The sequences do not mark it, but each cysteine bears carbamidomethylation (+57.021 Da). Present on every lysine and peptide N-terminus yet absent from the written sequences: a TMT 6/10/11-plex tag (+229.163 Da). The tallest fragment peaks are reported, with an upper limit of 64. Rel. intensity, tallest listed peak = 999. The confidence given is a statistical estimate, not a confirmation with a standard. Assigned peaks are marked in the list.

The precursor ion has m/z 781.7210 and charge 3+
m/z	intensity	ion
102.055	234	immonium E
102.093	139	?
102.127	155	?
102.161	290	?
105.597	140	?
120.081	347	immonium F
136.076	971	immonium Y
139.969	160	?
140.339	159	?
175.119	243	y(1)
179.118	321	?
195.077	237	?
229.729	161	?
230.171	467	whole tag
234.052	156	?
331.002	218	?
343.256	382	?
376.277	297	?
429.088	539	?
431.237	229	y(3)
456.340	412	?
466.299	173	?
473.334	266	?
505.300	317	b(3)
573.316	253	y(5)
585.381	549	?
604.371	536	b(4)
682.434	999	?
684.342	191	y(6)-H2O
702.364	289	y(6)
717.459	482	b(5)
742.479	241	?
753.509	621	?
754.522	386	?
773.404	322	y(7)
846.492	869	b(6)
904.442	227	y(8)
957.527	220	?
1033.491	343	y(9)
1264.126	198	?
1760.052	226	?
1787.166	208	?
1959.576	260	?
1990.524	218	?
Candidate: GFAVLEYETAEMAEAAQQR, probability 0.99
Mods: only the fixed ones
Calculated monoisotopic mass: 2342.1416 Da
Error: -0.2 ppm
Matched intensity: 43%
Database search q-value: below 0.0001
Stretches of unproven order: G1-A3, Y7-A10

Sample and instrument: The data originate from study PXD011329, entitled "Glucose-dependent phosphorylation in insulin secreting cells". The sample comes from Rattus norvegicus. The study asks how glucose stimulation changes protein phosphorylation and kinase activity over time in insulin-secreting rat beta-cells. INS-1E cells were exposed to high glucose (16.7 mM) or kept at low glucose (2.5 mM) for 5, 30 and 60 min. Samples were TMT10plex-multiplexed, so each run holds several conditions, and both phospho-enriched and non-enriched fractions were analysed. Sample conditions: strain: INS-1E; material: cell lysate; medium: Krebs-Ringer bicarbonate HEPES buffer; multiplexed conditions: high glucose 16.7 mM and low glucose 2.5 mM at 5, 30 and 60 min. Proteolysis: trypsin. The peptides were measured on LTQ Orbitrap Elite.